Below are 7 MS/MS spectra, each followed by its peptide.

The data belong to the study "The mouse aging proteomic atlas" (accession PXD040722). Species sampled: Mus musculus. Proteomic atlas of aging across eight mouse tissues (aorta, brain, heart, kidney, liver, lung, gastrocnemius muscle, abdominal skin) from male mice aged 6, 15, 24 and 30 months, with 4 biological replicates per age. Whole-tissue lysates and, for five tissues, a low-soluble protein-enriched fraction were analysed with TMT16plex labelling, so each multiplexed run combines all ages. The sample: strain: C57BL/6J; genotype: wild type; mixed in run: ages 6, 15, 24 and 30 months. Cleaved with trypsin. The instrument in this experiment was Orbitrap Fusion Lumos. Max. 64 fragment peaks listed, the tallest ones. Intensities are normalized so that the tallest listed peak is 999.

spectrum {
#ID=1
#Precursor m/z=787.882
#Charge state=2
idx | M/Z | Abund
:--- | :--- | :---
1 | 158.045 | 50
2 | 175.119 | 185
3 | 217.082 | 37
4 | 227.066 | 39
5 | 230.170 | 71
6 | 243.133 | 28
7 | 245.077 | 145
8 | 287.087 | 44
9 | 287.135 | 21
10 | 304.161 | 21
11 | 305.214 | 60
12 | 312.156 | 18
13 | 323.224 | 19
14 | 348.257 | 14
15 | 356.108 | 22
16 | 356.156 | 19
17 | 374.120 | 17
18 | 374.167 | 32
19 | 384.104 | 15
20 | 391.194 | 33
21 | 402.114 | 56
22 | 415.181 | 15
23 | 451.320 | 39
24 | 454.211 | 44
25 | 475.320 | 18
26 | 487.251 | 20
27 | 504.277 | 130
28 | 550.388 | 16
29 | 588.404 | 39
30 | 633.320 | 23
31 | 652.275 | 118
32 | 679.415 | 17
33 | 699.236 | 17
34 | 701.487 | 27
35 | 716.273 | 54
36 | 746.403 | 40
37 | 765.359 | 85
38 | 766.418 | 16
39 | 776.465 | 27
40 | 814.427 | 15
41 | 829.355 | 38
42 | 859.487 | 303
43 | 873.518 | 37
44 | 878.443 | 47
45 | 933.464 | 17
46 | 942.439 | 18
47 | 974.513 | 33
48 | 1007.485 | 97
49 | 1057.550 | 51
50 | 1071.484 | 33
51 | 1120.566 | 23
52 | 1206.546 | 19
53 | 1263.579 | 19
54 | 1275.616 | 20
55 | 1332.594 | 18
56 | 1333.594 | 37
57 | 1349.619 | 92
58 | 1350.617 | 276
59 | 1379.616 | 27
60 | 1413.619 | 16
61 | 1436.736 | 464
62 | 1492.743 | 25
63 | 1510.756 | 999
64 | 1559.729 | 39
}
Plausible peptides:
* [+304.2071]-C[+45.9877]M[+15.9949]DILELSER [0.90]
Peak identities: y1 at 175.12 | y2-NH3 at 287.14 | y2 at 304.16 | tag ion at 305.21 | y3-NH3 at 374.17 | y3 at 391.19 | b1 at 454.21 | y4-NH3 at 487.25 | y4 at 504.28 | y5 at 633.32 | b3-CH4SO at 652.28 | b3 at 716.27 | y6 at 746.40 | b4-CH4SO at 765.36 | b4 at 829.36 | y7 at 859.49 | b5-CH4SO at 878.44 | b5 at 942.44 | y8 at 974.51 | b6-CH4SO at 1007.49 | y9-CH4SO at 1057.55 | b6 at 1071.48 | b7-CH4SO at 1120.57

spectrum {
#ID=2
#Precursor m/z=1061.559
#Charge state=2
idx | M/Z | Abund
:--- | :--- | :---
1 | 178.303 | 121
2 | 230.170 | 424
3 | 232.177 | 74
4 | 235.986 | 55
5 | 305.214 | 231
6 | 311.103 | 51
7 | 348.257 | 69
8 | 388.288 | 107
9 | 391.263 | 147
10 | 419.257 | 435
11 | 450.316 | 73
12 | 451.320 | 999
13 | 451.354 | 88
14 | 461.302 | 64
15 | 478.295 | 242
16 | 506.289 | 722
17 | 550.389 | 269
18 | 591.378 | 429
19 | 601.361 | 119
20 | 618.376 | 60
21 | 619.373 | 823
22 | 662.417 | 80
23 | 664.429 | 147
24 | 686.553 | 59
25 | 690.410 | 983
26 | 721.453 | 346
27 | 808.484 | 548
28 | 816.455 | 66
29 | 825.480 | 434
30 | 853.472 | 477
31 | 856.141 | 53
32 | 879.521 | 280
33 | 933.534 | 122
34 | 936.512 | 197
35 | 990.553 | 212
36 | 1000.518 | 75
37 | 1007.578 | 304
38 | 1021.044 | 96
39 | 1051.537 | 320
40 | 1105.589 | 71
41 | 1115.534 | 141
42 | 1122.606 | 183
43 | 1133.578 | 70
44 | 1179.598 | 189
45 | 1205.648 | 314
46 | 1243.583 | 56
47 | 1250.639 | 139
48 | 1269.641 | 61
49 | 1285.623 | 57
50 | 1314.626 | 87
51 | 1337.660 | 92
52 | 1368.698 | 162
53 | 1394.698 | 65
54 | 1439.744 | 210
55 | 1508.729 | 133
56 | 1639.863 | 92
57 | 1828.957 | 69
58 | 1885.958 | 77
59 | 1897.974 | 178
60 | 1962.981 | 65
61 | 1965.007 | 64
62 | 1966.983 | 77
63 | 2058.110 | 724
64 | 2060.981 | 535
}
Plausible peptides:
* (tmtpro)-NSIAYM(ox)DQASGNVK(tmtpro) [0.99]
Peak identities: tag ion at 305.21 | internal YM(ox) at 311.10 | a1 at 391.26 | b1 at 419.26 | y1 at 451.32 | a2 at 478.30 | b2 at 506.29 | y2 at 550.39 | a3 at 591.38 | b3-H2O at 601.36 | b3 at 619.37 | a4 at 662.42 | y3 at 664.43 | b4 at 690.41 | y4 at 721.45 | y5 at 808.48 | a5 at 825.48 | b5 at 853.47 | y6 at 879.52 | b6-CH4SO at 936.51 | y7-NH3 at 990.55 | y7 at 1007.58 | b7-CH4SO at 1051.54 | y8-NH3 at 1105.59 | b7 at 1115.53 | y8 at 1122.61 | b8-CH4SO at 1179.60 | y9-CH4SO at 1205.65 | b8 at 1243.58 | b9-CH4SO at 1250.64 | y9 at 1269.64 | b9 at 1314.63 | b10-CH4SO at 1337.66 | y10-CH4SO at 1368.70 | y11-CH4SO at 1439.74 | b12-CH4SO at 1508.73 | y13-CH4SO at 1639.86

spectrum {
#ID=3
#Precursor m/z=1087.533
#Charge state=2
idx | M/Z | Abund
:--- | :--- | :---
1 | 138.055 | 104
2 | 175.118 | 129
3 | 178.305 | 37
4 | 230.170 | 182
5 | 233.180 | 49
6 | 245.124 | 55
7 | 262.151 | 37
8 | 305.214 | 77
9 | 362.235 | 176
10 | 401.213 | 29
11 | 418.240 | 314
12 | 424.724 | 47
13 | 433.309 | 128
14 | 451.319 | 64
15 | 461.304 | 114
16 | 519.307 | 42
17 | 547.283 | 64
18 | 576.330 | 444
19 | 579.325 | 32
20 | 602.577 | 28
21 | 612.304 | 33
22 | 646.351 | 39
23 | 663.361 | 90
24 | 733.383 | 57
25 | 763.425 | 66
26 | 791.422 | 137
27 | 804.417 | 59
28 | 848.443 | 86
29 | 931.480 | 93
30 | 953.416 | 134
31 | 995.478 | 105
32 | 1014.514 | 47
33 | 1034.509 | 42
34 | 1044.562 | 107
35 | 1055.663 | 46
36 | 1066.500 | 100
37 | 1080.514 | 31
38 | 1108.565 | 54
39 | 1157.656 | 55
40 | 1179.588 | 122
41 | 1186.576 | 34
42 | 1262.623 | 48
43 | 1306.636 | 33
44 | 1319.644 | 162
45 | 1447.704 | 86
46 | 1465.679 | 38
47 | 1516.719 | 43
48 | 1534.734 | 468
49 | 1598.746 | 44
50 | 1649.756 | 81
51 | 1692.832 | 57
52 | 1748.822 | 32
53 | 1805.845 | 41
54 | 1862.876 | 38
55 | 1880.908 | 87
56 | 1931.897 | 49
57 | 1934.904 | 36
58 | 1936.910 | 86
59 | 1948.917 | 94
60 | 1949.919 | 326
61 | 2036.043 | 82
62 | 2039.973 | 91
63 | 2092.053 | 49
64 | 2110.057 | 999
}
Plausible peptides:
* [+304.2071]-GVDSQGM[+15.9949]LLC[+45.9877]ASVEGVSR [0.90]
Peak identities: y1 at 175.12 | y2-NH3 at 245.12 | y2 at 262.15 | tag ion at 305.21 | b1 at 362.24 | y4-NH3 at 401.21 | y4 at 418.24 | a2 at 433.31 | b2 at 461.30 | y5 at 547.28 | b3 at 576.33 | y6 at 646.35 | b4 at 663.36 | y7 at 733.38 | a5 at 763.43 | b5 at 791.42 | y8 at 804.42 | b6 at 848.44 | b7-CH4SO at 931.48 | y9 at 953.42 | b7 at 995.48 | b8-CH4SO at 1044.56 | y10 at 1066.50 | b8 at 1108.57 | y11 at 1179.59 | y12-CH4SO at 1262.62 | b10-CH4SO at 1306.64 | y13-CH4SO at 1319.64 | y14-CH4SO at 1447.70 | y15-CH4SO at 1534.73 | y16-CH4SO at 1649.76 | b14-CH4SO at 1692.83 | y17-CH4SO at 1748.82

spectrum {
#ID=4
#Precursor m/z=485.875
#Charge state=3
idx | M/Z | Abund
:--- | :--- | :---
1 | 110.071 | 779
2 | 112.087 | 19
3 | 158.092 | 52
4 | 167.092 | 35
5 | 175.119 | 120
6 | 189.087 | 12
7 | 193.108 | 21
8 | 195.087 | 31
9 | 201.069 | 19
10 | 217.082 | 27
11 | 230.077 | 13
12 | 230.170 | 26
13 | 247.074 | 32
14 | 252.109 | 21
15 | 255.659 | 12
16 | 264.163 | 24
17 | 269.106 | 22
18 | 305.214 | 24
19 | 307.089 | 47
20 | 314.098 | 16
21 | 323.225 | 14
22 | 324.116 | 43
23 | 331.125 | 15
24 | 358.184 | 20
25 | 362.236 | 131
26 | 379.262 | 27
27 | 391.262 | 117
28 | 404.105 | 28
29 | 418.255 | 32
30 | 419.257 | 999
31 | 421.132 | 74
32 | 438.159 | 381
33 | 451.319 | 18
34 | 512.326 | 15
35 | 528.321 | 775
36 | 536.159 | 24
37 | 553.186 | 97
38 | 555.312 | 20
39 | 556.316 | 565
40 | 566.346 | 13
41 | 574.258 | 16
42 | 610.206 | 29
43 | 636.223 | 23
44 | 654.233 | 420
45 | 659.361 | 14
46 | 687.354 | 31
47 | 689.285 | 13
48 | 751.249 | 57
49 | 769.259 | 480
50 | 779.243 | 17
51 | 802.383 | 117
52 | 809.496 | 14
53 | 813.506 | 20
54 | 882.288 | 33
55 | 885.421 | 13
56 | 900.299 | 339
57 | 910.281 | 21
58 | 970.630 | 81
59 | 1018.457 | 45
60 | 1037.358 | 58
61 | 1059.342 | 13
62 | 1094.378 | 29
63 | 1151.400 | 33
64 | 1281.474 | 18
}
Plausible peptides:
* [+304.2071]-GGHMDTDNC[+45.9877]R [0.90]
Peak identities: imm(H) at 110.07 | imm(R-NH3) at 112.09 | y1-NH3 at 158.09 | internal GH-CO at 167.09 | y1 at 175.12 | internal DT-CO at 189.09 | internal GH at 195.09 | internal DT at 217.08 | internal DN at 230.08 | internal MD at 247.07 | internal HM at 269.11 | tag ion at 305.21 | y2-NH3 at 307.09 | y2 at 324.12 | internal TDN at 331.13 | b1 at 362.24 | a2 at 391.26 | b2 at 419.26 | y3-NH3 at 421.13 | y3 at 438.16 | a3 at 528.32 | y4-NH3 at 536.16 | y4 at 553.19 | b3 at 556.32 | y5-H2O at 636.22 | y5 at 654.23 | a4 at 659.36 | b4 at 687.35 | y6-H2O at 751.25 | y6 at 769.26 | b5 at 802.38 | y7-H2O at 882.29 | b6-H2O at 885.42 | y7 at 900.30 | b7 at 1018.46 | y8 at 1037.36 | y9 at 1094.38

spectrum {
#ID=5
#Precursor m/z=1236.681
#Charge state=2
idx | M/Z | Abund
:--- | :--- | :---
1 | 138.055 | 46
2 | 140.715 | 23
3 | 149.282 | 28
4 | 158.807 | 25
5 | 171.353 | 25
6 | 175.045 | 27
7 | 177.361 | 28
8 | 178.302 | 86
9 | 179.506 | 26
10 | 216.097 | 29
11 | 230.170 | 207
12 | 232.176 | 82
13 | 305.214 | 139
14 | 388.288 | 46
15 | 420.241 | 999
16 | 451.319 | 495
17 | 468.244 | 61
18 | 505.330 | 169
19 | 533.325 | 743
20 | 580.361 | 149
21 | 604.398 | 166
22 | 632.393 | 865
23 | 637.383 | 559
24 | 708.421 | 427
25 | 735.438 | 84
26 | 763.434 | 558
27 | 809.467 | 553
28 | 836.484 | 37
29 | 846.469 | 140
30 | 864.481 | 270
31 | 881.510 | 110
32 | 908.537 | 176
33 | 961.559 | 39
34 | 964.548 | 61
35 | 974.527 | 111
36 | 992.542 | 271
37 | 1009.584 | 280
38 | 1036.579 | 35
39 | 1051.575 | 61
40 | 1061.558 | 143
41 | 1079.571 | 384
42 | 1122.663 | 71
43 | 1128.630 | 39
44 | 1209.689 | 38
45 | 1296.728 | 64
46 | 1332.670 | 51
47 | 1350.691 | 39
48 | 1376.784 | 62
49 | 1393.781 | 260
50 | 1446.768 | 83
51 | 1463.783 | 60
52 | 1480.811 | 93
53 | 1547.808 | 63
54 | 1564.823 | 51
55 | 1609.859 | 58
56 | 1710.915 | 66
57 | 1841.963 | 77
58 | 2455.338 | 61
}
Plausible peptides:
* (tmtpro)-DIVMTQSPSSLTVTAGEK(tmtpro) [0.99]
Peak identities: internal QS at 216.10 | tag ion at 305.21 | b1 at 420.24 | y1 at 451.32 | a2 at 505.33 | b2 at 533.33 | y2 at 580.36 | a3 at 604.40 | b3 at 632.39 | y3 at 637.38 | y4 at 708.42 | a4 at 735.44 | b4 at 763.43 | y5 at 809.47 | a5 at 836.48 | b5-H2O at 846.47 | b5 at 864.48 | y6 at 908.54 | a6 at 964.55 | b6-H2O at 974.53 | b6 at 992.54 | y7 at 1009.58 | a7 at 1051.58 | b7-H2O at 1061.56 | b7 at 1079.57 | y8 at 1122.66 | y9 at 1209.69 | y10 at 1296.73 | b10-H2O at 1332.67 | b10 at 1350.69 | y11 at 1393.78 | b11 at 1463.78 | y12 at 1480.81 | b12 at 1564.82

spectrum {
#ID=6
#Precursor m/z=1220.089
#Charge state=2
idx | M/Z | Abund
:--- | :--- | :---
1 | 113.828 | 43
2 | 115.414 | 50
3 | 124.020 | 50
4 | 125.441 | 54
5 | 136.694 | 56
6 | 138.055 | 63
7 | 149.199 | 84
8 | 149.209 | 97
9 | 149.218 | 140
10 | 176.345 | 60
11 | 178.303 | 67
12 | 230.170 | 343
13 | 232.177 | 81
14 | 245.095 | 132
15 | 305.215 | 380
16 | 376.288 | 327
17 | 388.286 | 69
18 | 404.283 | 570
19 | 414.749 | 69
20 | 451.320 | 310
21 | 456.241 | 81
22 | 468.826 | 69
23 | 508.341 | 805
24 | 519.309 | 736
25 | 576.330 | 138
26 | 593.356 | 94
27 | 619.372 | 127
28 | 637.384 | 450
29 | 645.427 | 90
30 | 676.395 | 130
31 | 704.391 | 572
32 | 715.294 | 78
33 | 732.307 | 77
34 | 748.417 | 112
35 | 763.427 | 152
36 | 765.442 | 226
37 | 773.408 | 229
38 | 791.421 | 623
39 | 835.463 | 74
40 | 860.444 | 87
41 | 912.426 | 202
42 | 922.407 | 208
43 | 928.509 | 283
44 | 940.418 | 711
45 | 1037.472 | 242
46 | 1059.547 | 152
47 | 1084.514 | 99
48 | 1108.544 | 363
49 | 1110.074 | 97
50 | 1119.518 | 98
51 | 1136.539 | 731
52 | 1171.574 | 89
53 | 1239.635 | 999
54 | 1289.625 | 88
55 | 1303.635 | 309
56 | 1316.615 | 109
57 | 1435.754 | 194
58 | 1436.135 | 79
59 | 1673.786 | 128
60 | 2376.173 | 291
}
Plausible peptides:
* [+304.2071]-VDGQSC[+45.9877]PVPM[+15.9949]MYQEGK[+304.2071] [0.85]
Peak identities: internal PM[+15.9949] at 245.10 | tag ion at 305.22 | a1 at 376.29 | b1 at 404.28 | y1 at 451.32 | y2 at 508.34 | b2 at 519.31 | b3 at 576.33 | y3-H2O at 619.37 | y3 at 637.38 | a4 at 676.40 | b4 at 704.39 | y4-NH3 at 748.42 | a5 at 763.43 | y4 at 765.44 | b5-H2O at 773.41 | b5 at 791.42 | a6 at 912.43 | b6-H2O at 922.41 | y5 at 928.51 | b6 at 940.42 | b7 at 1037.47 | y6 at 1059.55 | a8 at 1108.54 | b8-NH3 at 1119.52 | b8 at 1136.54 | y8-CH4SO at 1239.64 | y8 at 1303.64 | y10-CH4SO at 1435.75

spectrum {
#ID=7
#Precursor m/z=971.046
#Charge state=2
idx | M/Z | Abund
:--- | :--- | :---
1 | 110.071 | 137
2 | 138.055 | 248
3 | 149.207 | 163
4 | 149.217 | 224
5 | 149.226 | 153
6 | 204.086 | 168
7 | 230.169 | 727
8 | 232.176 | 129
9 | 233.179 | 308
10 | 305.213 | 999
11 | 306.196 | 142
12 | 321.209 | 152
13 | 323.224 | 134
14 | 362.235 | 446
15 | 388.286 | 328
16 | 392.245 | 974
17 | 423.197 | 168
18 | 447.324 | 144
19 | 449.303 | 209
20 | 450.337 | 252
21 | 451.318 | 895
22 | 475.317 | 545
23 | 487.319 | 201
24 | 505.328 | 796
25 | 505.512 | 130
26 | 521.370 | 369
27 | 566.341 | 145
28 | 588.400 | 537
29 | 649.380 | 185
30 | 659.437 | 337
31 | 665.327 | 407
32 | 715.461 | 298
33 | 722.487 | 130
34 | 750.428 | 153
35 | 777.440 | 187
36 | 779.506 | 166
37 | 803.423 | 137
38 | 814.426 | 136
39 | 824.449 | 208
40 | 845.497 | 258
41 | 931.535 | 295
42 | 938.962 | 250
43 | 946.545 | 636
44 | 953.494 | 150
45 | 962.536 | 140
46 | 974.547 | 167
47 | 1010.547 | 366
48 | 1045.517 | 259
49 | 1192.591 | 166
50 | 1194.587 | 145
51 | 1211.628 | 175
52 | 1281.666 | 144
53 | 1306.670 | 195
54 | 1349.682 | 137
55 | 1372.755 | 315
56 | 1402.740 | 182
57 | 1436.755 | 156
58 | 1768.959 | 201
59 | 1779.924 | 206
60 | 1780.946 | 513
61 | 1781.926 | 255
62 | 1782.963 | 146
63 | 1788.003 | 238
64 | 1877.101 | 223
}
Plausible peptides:
* (tmtpro)-SIPLSEPVTM(ox)DK(tmtpro) [0.99]
Peak identities: tag ion at 305.21 | b1 at 392.25 | y1 at 451.32 | b2-H2O at 487.32 | b2 at 505.33 | y2 at 566.34 | y3-CH4SO at 649.38 | b4 at 715.46 | y4-CH4SO at 750.43 | y4 at 814.43 | b6 at 931.54 | y6-CH4SO at 946.55 | prec-NH3++ at 962.54 | y6 at 1010.55 | y10-CH4SO at 1372.76 | y10 at 1436.76